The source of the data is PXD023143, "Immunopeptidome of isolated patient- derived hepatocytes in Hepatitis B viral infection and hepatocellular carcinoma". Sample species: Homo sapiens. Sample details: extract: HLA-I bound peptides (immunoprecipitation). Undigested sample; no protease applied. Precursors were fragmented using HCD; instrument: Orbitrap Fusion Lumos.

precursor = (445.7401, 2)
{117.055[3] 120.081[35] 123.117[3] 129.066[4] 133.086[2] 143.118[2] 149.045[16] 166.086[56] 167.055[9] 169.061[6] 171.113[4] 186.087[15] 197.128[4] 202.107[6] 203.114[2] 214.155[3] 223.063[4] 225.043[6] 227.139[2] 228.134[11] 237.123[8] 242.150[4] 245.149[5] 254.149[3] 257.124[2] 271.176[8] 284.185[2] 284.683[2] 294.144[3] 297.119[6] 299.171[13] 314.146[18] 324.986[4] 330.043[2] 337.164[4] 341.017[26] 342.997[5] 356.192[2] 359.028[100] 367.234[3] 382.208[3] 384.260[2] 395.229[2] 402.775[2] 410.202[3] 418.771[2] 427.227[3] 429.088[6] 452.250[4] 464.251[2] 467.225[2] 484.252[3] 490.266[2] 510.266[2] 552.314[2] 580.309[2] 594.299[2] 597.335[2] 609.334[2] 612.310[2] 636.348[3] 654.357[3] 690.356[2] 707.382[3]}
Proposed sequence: GQQIGLGAF
P(correct): 0.80
Alternatives: GAGLGAGLGAF (0.10)
Measured neutral mass: 889.466 Da
Explained peaks, assuming the first: y1 +F (166.09) | y2 +A (237.12) | y3 +G (294.14) | y5 +GL (464.25) | b2 +GQ (186.09) | b3 +Q (314.15) | b4 +I (427.23) | b5 +G (484.25) | b6 +L (597.34) | b7 +G (654.36) | b2-NH3 (169.06) | b3-NH3 (297.12) | b4-NH3 (410.20) | b5-NH3 (467.23) | b6-NH3 (580.31) | b7-H2O (636.35) | b8-H2O (707.38) | internal GLG (228.13) | internal LGA (242.15) | internal QIG (299.17) | imm(F) (120.08)